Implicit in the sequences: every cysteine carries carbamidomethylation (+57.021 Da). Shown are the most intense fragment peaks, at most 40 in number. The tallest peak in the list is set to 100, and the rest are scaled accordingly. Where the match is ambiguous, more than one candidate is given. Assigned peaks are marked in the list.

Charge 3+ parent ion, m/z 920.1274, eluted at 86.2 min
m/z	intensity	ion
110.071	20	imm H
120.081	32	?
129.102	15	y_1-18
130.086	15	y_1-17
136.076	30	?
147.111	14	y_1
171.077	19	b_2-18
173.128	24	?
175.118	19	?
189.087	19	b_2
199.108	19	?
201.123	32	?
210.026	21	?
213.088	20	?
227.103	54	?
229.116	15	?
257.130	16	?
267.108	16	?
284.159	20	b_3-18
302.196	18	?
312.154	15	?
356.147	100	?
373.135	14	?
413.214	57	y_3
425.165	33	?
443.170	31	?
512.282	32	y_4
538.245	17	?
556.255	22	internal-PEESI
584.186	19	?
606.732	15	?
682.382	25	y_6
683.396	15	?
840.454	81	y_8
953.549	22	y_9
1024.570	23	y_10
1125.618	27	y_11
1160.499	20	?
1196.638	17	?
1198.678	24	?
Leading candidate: STIPEESIVSSTDDTATALSAGIVHEK [90%]
Mods: none; Elemental formula: C116H192N30O47; Precursor error: +1.7 ppm; Share of listed intensity explained: 39%; Bond coverage: 9 of 26; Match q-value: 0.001; Protein: Beta-carotene isomerase D27-like C-terminal domain-containing protein (PTTT1_LOCUS10959, A0A8J9X1X3); Protein positions: 56-82; Species: Phaeodactylum tricornutum; Precursor neutral mass: 2757.360 Da

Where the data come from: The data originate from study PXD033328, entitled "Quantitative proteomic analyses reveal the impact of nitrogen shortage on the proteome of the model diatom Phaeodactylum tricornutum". Source species: Phaeodactylum tricornutum. Sample details: strain: Pt1 CCMP2561; material: cells; time: 7 days. The proteins had been digested by trypsin. The fragmentation method was HCD, and the measurements were made on Q Exactive HF.